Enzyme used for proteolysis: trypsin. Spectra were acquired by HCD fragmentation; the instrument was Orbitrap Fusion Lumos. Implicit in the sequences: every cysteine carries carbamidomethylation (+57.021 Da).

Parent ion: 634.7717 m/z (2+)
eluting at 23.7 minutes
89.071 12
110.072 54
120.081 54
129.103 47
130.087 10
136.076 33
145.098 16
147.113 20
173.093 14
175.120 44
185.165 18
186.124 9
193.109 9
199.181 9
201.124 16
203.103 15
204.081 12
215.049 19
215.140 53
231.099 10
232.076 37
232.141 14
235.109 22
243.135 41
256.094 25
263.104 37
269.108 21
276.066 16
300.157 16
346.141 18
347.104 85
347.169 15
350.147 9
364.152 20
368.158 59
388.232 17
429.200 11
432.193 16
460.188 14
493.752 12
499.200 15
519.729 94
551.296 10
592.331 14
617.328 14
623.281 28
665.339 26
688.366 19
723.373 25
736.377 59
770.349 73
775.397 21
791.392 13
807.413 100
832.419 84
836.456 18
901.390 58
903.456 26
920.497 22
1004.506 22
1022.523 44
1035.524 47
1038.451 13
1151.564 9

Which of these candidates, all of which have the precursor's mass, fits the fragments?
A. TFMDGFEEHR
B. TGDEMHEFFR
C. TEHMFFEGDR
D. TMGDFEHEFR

C
How many b and y ions match? 1 for A, 1 for B, 10 for C and 1 for D.

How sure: very high
Interpreted peaks: 519.73 [y8++], 770.35 [y6], 368.16 [b3], 901.39 [y7], 120.08 [imm F], 110.07 [imm H], 175.12 [y1], 623.28 [y5], 499.20 [b4], 347.17 [y3], 203.10 [a2], 1038.45 [y8], 231.10 [b2], 350.15 [b3-H2O]
Probable co-eluting peptide: FDTAGSAEEIAR (2+, m/z 633.80): 263.10 [b2], 364.15 [b3], 617.33 [y5], 688.37 [y6], 775.40 [y7], 832.42 [y8], 903.46 [y9], 1004.51 [y10]